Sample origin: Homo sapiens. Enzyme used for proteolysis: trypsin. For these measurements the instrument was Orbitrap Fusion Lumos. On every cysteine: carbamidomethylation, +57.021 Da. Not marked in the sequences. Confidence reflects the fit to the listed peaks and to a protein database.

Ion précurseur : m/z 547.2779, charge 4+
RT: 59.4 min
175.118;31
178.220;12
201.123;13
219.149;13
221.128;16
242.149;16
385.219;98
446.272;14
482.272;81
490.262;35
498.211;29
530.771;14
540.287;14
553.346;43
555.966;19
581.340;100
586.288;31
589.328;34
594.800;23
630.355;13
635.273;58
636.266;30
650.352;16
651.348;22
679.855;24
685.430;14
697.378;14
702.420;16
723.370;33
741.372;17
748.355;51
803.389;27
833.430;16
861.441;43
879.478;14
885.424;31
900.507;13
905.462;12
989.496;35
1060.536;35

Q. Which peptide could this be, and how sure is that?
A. RVEPVCSGLQAQILHCYR, probability 0.99

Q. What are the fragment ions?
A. {"y1": 175.118, "y3": 498.211, "y4": 635.273, "y5": 748.355, "y6": 861.441, "y7": 989.496, "y8": 1060.536, "y8++": 530.771, "y9++": 594.800, "y10++": 651.348, "y11++": 679.855, "y12++": 723.370, "y13++": 803.389, "b3": 385.219, "b4": 482.272, "b5": 581.340, "b6": 741.372, "b8": 885.424, "y9-NH3++": 586.288, "a5": 553.346, "int LQ": 242.149}

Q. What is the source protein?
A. MICOS complex subunit MIC25 (CHCHD6, Q9BRQ6), residues 192 to 209.

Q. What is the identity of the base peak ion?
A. You are looking at b5 at m/z 581.340, which corresponds to the first 5 residues (RVEPV), charge 1+.